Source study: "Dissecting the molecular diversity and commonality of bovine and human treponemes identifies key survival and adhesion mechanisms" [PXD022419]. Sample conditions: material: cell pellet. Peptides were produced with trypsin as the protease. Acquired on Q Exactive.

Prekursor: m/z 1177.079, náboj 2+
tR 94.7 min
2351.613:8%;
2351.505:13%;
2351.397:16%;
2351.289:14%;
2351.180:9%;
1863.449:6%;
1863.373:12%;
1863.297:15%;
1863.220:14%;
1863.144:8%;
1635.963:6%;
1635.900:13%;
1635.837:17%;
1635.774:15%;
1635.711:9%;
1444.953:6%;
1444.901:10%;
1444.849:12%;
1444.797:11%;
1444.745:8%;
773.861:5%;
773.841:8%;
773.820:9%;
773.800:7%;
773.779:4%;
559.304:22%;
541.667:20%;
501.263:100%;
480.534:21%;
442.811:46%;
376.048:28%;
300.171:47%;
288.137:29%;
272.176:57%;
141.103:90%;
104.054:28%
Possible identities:
1) LWMGVMPMGFDILFDVPQEK: weak, 60%
Precursor neutral mass: 2352.143 Da
Peak annotations: 501.263 y4, 272.176 a2, 300.171 b2, 288.137 int MGV, 104.054 immonium M, 1635.837 y14